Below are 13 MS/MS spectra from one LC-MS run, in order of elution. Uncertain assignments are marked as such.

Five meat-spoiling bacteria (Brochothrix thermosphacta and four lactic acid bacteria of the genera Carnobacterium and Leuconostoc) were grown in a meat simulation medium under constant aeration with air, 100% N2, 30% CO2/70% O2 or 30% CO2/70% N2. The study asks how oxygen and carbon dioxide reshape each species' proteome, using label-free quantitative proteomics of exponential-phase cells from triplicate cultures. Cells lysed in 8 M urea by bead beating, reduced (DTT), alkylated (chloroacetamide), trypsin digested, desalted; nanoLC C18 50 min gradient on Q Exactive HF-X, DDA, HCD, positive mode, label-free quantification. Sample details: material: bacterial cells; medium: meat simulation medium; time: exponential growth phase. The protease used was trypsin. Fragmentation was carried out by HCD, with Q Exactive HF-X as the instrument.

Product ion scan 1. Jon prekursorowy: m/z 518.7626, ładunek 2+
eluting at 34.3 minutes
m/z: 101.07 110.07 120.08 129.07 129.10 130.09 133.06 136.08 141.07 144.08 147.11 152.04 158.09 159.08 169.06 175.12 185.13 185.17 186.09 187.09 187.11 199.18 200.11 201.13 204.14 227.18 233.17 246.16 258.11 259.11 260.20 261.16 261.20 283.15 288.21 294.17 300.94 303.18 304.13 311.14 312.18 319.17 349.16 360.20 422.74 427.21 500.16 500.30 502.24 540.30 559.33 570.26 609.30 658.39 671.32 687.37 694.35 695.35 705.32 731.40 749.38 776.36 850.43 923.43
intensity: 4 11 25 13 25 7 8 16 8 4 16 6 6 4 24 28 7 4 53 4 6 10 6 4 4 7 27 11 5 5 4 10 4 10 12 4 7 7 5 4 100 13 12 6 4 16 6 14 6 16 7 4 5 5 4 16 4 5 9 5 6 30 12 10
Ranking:
1) IFAT[+27.9949]TDANR	0.50
2) IFATT[+27.9949]DANR	0.40
Too few site-determining ions to place the modification firmly.
Precursor neutral mass: 1035.511 Da
Ions assigned for the leading candidate: 175.12 y1+ | 360.20 y3+ | 705.32 y6+ | 776.36 y7+ | 923.43 y8+ | 261.16 b2+ | 158.09 y1-NH3+ | 233.17 a2+ | 120.08 imm. F

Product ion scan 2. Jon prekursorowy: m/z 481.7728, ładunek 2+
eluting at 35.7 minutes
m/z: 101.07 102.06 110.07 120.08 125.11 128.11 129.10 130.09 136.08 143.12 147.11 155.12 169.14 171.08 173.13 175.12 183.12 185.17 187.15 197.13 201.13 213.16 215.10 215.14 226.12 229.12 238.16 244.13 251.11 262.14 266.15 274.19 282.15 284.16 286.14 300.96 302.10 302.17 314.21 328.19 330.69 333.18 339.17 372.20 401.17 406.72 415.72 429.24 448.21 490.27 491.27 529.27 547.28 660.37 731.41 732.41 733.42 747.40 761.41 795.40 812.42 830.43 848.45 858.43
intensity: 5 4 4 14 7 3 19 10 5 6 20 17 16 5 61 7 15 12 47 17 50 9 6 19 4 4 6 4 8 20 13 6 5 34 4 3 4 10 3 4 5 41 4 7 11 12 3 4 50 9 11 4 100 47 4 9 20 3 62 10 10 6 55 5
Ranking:
1) LSTIVDADK selected as M+1	0.99
Calculated mass: 960.5128 Da
Precursor neutral mass: 961.531 Da (M+1 peak)
Ions assigned: 147.11 y1+ | 262.14 y2+ | 333.18 y3+ | 448.21 y4+ | 547.28 y5+ | 660.37 y6+ | 330.69 y6++ | 761.41 y7+ | 848.45 y8+ | 201.13 b2+ | 302.17 b3+ | 129.10 y1-H2O+ | 130.09 y1-NH3+ | 244.13 y2-H2O+ | 529.27 y5-H2O+ | 372.20 y7-H2O++ | 830.43 y8-H2O+ | 415.72 y8-H2O++ | 183.12 b2-H2O+ | 284.16 b3-H2O+ | 173.13 a2+ | 185.17 internal IV-CO | 187.15 internal TI-CO | 197.13 internal TI-H2O | 213.16 internal IV | 215.10 internal VD | 215.14 internal TI | 286.14 internal VDA | 302.10 internal DAD | 314.21 internal TIV | 328.19 internal IVD | 401.17 internal VDAD | 429.24 internal TIVD

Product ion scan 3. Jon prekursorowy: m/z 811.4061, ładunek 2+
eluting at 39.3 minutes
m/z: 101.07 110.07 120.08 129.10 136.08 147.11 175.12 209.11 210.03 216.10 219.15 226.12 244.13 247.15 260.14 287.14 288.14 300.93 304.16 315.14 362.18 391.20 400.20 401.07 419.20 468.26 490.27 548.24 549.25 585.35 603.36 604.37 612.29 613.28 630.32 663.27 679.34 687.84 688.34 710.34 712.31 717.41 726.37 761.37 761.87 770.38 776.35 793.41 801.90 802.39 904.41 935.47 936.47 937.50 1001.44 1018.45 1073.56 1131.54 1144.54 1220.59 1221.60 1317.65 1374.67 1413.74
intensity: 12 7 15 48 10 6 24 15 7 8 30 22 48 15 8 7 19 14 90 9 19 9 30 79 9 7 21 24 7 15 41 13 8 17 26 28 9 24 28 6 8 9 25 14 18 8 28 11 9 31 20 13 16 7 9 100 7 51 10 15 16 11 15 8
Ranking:
1) VFDKINQIDEDER selected as M+1	0.99
Calculated mass: 1619.7791 Da
Precursor neutral mass: 1620.798 Da (M+1 peak)
Ions assigned: 175.12 y1+ | 304.16 y2+ | 419.20 y3+ | 548.24 y4+ | 663.27 y5+ | 776.35 y6+ | 904.41 y7+ | 1018.45 y8+ | 1131.54 y9+ | 630.32 y10++ | 1374.67 y11+ | 687.84 y11++ | 761.37 y12++ | 247.15 b2+ | 362.18 b3+ | 490.27 b4+ | 603.36 b5+ | 717.41 b6+ | 1317.65 b11+ | 287.14 y2-NH3+ | 585.35 b5-H2O+ | 219.15 a2+ | 801.90 parent-H2O++ | 802.39 parent-NH3++ | 244.13 internal DK | 391.20 internal FDK | 101.07 imm. Q | 120.08 imm. F | 688.34 y11++ isotope | 761.87 y12++ isotope

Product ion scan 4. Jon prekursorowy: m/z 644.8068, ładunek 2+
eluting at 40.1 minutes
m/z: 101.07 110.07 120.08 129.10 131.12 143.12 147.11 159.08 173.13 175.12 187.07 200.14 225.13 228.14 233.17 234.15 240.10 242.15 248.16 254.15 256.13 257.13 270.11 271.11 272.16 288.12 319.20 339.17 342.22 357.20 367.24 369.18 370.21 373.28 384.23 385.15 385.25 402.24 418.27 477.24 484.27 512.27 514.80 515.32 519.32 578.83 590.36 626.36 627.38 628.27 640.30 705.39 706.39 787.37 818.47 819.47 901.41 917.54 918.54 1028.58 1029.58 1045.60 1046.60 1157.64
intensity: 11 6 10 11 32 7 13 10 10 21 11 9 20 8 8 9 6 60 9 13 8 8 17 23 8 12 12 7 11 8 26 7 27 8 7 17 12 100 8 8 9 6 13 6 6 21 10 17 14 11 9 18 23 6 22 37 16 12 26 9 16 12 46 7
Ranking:
1) DATVNFYTNDK selected as M+1	0.90
Calculated mass: 1286.5779 Da
Precursor neutral mass: 1287.599 Da (M+1 peak)
Ions assigned: 147.11 y1+ | 477.24 y4+ | 640.30 y5+ | 787.37 y6+ | 901.41 y7+ | 187.07 b2+ | 288.12 b3+ | 129.10 y1-H2O+ | 270.11 b3-H2O+ | 369.18 b4-H2O+ | 159.08 a2+ | 120.08 imm. F

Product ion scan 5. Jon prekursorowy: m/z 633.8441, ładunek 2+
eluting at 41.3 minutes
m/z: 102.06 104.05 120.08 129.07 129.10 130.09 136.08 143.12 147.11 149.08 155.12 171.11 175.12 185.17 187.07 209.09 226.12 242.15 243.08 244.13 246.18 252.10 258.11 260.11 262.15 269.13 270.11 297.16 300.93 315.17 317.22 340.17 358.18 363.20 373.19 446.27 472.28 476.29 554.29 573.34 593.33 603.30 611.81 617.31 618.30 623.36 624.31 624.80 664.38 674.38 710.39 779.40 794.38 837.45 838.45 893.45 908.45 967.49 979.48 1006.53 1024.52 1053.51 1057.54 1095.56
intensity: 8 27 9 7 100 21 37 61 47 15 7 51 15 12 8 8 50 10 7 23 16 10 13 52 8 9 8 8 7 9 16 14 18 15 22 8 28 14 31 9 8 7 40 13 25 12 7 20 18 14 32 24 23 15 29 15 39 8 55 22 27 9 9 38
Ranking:
1) AVAGEQSFLTSR selected as M+1	0.90
Calculated mass: 1264.6412 Da
Precursor neutral mass: 1265.674 Da (M+1 peak)
Ions assigned: 175.12 y1+ | 363.20 y3+ | 476.29 y4+ | 623.36 y5+ | 710.39 y6+ | 838.45 y7+ | 967.49 y8+ | 1024.52 y9+ | 1095.56 y10+ | 171.11 b2+ | 242.15 b3+ | 143.12 a2+ | 258.11 internal AGE | 102.06 imm. E | 120.08 imm. F

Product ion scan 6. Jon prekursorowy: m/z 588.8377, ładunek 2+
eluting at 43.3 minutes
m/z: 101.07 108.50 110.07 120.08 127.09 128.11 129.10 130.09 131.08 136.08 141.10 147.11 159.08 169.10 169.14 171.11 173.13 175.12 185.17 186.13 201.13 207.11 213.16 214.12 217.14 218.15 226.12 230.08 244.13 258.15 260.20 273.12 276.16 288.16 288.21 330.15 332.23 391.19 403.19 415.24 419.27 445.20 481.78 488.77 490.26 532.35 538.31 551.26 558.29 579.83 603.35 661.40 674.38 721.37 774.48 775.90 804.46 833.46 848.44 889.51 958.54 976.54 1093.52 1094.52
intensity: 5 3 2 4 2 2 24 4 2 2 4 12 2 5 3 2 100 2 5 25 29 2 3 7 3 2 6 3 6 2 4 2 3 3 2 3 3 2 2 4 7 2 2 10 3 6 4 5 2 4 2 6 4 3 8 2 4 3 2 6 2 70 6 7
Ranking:
1) TVSDLELSGKK	0.99
Calculated mass: 1175.6398 Da
Precursor neutral mass: 1175.661 Da
Ions assigned: 147.11 y1+ | 332.23 y3+ | 419.27 y4+ | 532.35 y5+ | 661.40 y6+ | 774.48 y7+ | 889.51 y8+ | 976.54 y9+ | 488.77 y9++ | 538.31 y10++ | 201.13 b2+ | 288.16 b3+ | 403.19 b4+ | 129.10 y1-H2O+ | 130.09 y1-NH3+ | 958.54 y9-H2O+ | 173.13 a2+ | 579.83 parent-H2O++ | 186.13 internal GK | 258.15 internal LSG | 445.20 internal SDLE

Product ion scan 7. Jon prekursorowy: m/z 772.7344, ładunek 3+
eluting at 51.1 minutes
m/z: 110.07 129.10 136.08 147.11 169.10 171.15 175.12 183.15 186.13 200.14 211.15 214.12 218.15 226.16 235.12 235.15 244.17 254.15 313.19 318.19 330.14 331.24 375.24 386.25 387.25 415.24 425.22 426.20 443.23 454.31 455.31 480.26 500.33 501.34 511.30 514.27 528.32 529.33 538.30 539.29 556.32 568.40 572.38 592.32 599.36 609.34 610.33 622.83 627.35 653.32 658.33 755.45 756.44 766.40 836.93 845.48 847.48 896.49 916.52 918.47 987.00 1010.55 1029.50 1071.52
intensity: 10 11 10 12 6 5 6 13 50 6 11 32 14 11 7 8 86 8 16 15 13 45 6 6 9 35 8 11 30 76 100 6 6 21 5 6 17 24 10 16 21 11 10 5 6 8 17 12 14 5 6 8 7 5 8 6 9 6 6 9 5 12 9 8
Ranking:
1) GTLAHYGIEEPHYMLLDTVR selected as M+1	0.90
Calculated mass: 2314.1416 Da
Precursor neutral mass: 2315.181 Da (M+1 peak)
Ions assigned: 175.12 y1+ | 375.24 y3+ | 847.48 y7+ | 1010.55 y8+ | 622.83 y10++ | 836.93 y14++ | 918.47 y15++ | 987.00 y16++ | 480.26 b5+ | 1071.52 b10+ | 653.32 b12++ | 415.24 y7-H2O++ | 254.15 b3-H2O+ | 244.17 a3+ | 766.40 parent-H2O+++ | 110.07 imm. H | 136.08 imm. Y

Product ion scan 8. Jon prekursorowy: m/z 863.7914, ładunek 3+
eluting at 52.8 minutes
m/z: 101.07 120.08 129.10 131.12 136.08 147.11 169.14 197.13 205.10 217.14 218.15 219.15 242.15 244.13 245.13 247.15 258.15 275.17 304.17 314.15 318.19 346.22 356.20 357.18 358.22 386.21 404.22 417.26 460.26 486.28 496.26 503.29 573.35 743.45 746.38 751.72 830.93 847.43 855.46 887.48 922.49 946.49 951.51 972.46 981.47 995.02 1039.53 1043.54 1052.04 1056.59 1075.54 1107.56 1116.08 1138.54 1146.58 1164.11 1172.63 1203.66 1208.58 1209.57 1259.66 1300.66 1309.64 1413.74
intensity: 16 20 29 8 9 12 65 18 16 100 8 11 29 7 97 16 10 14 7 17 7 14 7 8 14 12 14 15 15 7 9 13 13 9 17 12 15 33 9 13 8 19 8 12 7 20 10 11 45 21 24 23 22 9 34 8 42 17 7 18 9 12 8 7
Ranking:
1) LMLQNSQLSADKIAEVTNEVEQK selected as M+1	0.99
Calculated mass: 2587.3163 Da
Precursor neutral mass: 2588.352 Da (M+1 peak)
Ions assigned: 147.11 y1+ | 275.17 y2+ | 404.22 y3+ | 503.29 y4+ | 746.38 y6+ | 847.43 y7+ | 946.49 y8+ | 1075.54 y9+ | 1146.58 y10+ | 1259.66 y11+ | 830.93 y15++ | 887.48 y16++ | 951.51 y17++ | 995.02 y18++ | 1052.04 y19++ | 1116.08 y20++ | 1172.63 y21++ | 245.13 b2+ | 358.22 b3+ | 486.28 b4+ | 1043.54 b19++ | 129.10 y1-H2O+ | 258.15 y2-NH3+ | 386.21 y3-H2O+ | 1107.56 y20-NH3++ | 1164.11 y21-NH3++ | 217.14 a2+ | 242.15 internal LQ | 244.13 internal DK | 356.20 internal LQN | 101.07 imm. Q | 218.15 a2+ isotope

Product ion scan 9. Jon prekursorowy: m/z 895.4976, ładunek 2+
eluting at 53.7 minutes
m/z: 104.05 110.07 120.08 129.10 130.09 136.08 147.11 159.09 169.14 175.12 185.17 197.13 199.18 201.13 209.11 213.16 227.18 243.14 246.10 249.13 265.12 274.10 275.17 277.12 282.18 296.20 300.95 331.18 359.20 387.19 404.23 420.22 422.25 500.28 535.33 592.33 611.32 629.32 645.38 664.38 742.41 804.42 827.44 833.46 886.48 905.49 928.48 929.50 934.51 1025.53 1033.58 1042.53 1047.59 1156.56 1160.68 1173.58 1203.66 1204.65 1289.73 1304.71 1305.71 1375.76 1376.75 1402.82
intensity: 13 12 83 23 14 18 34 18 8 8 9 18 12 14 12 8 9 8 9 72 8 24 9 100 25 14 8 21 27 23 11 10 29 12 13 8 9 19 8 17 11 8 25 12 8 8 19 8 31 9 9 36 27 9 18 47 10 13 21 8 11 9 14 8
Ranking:
1) TGDIIEIITSTSAKPSR selected as M+1	0.99
Calculated mass: 1787.9629 Da
Precursor neutral mass: 1788.981 Da (M+1 peak)
Ions assigned: 175.12 y1+ | 359.20 y3+ | 645.38 y6+ | 833.46 y8+ | 934.51 y9+ | 1047.59 y10+ | 1160.68 y11+ | 1289.73 y12+ | 1402.82 y13+ | 274.10 b3+ | 387.19 b4+ | 500.28 b5+ | 629.32 b6+ | 742.41 b7+ | 611.32 b6-H2O+ | 886.48 parent-NH3++

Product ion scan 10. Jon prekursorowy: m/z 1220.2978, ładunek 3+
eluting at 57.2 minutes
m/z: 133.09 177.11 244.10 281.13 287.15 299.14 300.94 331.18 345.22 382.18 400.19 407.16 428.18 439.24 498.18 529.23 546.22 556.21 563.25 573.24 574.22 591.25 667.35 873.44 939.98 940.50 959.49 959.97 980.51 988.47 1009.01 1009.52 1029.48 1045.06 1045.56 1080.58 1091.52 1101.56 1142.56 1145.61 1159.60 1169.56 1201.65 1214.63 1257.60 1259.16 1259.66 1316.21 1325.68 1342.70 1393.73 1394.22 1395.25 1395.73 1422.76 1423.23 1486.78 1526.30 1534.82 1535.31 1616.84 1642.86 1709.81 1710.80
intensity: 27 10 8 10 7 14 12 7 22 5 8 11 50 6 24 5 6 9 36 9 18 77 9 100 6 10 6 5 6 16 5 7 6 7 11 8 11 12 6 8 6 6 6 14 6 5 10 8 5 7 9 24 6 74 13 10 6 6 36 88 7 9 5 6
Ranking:
1) PSNEYPQGGVIDIEAPIHVSNVQLLDPSTNEPTK	0.99
Calculated mass: 3657.8162 Da
Precursor neutral mass: 3657.872 Da
Ions assigned: 345.22 y3+ | 873.44 y8+ | 988.47 y9+ | 1101.56 y10+ | 1342.70 y12+ | 1642.86 y15+ | 939.98 y17++ | 1045.06 y19++ | 1080.58 y20++ | 1201.65 y22++ | 1259.16 y23++ | 1534.82 y29++ | 299.14 b3+ | 428.18 b4+ | 591.25 b5+ | 1029.48 b10+ | 1142.56 b11+ | 959.49 b18++ | 1009.01 b19++ | 1393.73 b26++ | 1325.68 y12-NH3+ | 1526.30 y29-NH3++ | 281.13 b3-H2O+ | 573.24 b5-H2O+ | 574.22 b5-NH3+ | 400.19 a4+ | 563.25 a5+ | 244.10 internal NE | 407.16 internal NEY | 439.24 internal PQGGV | 529.23 internal PSTNE | 1009.52 b19++ isotope | 1045.56 y19++ isotope | 1259.66 y23++ isotope | 1394.22 b26++ isotope | 1535.31 y29++ isotope

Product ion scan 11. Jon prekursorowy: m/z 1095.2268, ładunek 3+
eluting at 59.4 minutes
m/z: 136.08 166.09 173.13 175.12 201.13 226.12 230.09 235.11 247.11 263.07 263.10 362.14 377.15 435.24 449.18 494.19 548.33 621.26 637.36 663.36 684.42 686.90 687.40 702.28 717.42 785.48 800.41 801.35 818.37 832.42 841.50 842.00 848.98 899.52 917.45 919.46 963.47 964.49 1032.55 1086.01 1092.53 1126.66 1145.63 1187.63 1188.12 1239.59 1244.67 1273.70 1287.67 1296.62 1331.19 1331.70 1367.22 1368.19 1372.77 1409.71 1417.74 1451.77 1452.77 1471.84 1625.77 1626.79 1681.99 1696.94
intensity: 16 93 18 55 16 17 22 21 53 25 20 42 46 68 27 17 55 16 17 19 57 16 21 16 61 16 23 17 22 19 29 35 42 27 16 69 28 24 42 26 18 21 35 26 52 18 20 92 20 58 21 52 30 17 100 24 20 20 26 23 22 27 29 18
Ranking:
1) VM[+15.9949]DSTASSLSMDNNMPLVVFNLNTPGNLKR selected as M+2	0.70
2) VM[+15.9949]DSTASSLSMDN[+0.9840]NMPLVVFNLNTPGNLKR selected as M+1	0.10
3) VM[+15.9949]DSTASSLSMDNN[+0.9840]MPLVVFNLNTPGNLKR selected as M+1	0.10
The 1 Da shift has two readings: isotope or deamidation.
Precursor neutral mass: 3282.659 Da (M+2 peak)
Ions assigned for the leading candidate: 175.12 y1+ | 684.42 y6+ | 785.48 y7+ | 899.52 y8+ | 1126.66 y10+ | 1273.70 y11+ | 637.36 y11++ | 1372.77 y12+ | 686.90 y12++ | 1471.84 y13+ | 1681.99 y15+ | 841.50 y15++ | 1287.67 y23++ | 1331.19 y24++ | 247.11 b2+ | 362.14 b3+ | 449.18 b4+ | 621.26 b6+ | 687.40 y12++ isotope | 842.00 y15++ isotope | 1331.70 y24++ isotope

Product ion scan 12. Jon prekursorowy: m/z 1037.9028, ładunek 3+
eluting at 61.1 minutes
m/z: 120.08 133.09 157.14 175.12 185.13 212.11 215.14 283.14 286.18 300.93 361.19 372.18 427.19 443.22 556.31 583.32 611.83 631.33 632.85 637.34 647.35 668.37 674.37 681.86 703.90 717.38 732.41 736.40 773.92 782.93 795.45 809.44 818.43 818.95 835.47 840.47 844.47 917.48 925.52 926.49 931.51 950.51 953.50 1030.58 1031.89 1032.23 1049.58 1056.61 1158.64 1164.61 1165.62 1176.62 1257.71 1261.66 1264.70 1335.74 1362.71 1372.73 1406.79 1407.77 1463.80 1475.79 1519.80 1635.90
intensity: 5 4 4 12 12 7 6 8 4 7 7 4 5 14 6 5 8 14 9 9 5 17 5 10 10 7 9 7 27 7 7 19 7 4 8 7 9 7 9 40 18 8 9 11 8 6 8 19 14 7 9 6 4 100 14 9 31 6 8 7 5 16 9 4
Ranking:
1) LALDGDVRPDIVAAGTALTPDVDVVYIADR selected as M+1	0.99
Calculated mass: 3109.6295 Da
Precursor neutral mass: 3110.687 Da (M+1 peak)
Ions assigned: 175.12 y1+ | 361.19 y3+ | 637.34 y5+ | 736.40 y6+ | 835.47 y7+ | 950.51 y8+ | 1049.58 y9+ | 1164.61 y10+ | 1261.66 y11+ | 631.33 y11++ | 1362.71 y12+ | 681.86 y12++ | 1475.79 y13+ | 773.92 y14++ | 185.13 b2+ | 840.47 b8+ | 1165.62 b11+ | 583.32 b11++ | 1264.70 b12+ | 632.85 b12++ | 1335.74 b13+ | 668.37 b13++ | 1406.79 b14+ | 703.90 b14++ | 1463.80 b15+ | 732.41 b15++ | 782.93 b16++ | 1635.90 b17+ | 925.52 b19++ | 809.44 b17-H2O++ | 157.14 a2+ | 1031.89 parent-NH3+++ | 215.14 internal LT | 286.18 internal TAL | 427.19 internal PDVD

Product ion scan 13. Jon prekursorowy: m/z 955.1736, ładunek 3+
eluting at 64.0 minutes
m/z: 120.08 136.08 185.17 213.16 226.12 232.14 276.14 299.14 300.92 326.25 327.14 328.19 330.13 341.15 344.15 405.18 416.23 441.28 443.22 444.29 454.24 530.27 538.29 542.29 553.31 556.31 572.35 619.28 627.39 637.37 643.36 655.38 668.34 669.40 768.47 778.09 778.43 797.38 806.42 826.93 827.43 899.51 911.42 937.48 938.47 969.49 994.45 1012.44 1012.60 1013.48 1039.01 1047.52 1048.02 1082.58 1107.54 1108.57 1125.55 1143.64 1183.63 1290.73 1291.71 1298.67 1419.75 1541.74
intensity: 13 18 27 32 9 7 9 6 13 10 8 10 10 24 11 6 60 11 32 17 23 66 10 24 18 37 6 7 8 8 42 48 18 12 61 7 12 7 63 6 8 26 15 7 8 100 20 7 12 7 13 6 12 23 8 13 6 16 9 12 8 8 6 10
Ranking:
1) LVIDDVLPQDLVDENTIYYINPSGR selected as M+2	0.98
Calculated mass: 2860.4495 Da
Precursor neutral mass: 2862.499 Da (M+2 peak)
Ions assigned: 232.14 y2+ | 416.23 y4+ | 530.27 y5+ | 643.36 y6+ | 806.42 y7+ | 969.49 y8+ | 1082.58 y9+ | 1183.63 y10+ | 1541.74 y13+ | 1047.52 y18++ | 213.16 b2+ | 326.25 b3+ | 441.28 b4+ | 556.31 b5+ | 655.38 b6+ | 1039.01 y18-NH3++ | 538.29 b5-H2O+ | 637.37 b6-H2O+ | 185.17 a2+ | 226.12 internal PQ | 299.14 internal YY-CO | 327.14 internal YY | 328.19 internal VID | 330.13 internal DDV | 341.15 internal PQD | 344.15 internal IDD | 443.22 internal VIDD | 454.24 internal LPQD | 553.31 internal IYYI | 668.34 internal PQDLVD | 136.08 imm. Y | 1048.02 y18++ isotope